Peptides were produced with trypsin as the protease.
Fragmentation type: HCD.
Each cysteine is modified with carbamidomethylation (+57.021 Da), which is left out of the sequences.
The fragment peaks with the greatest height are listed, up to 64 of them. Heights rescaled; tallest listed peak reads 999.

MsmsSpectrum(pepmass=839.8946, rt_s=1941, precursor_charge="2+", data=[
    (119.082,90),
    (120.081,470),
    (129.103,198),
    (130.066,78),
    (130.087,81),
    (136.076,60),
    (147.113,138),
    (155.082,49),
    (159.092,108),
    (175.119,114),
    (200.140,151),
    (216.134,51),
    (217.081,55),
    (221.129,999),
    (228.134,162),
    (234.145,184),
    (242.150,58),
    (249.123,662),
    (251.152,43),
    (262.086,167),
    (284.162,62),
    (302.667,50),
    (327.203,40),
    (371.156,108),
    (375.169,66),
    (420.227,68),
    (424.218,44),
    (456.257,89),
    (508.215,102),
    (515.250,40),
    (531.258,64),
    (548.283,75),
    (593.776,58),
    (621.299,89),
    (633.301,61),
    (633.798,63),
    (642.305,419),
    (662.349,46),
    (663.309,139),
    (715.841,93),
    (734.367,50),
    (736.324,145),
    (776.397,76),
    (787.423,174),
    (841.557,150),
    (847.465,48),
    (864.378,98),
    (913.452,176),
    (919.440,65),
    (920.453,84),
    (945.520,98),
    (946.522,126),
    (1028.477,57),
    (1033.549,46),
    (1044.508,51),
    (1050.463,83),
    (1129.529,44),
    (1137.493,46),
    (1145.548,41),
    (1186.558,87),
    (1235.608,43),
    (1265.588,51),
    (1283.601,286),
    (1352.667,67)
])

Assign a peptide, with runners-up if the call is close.
TFFPGTDHIDQWSK
Certainty: 0.99

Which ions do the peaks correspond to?
120.081 is imm F, 129.103 is y_1-H2O, 130.087 is y_1-NH3, 147.113 is y_1, 155.082 is internal-PG, 159.092 is imm W, 216.134 is y_2-H2O, 217.081 is internal-TD, 221.129 is a_2, 234.145 is y_2, 249.123 is b_2, 251.152 is internal-HI, 371.156 is internal-PGTD, 420.227 is y_3, 508.215 is internal-PGTDH, 531.258 is y_4-NH3, 548.283 is y_4, 593.776 is y_10++, 621.299 is internal-PGTDHI, 633.301 is b_6-H2O, 642.305 is y_11++, 663.309 is y_5, 715.841 is y_12++, 776.397 is y_6, 913.452 is y_7, 1028.477 is y_8, 1129.529 is y_9, 1186.558 is y_10, 1265.588 is y_11-H2O, 1283.601 is y_11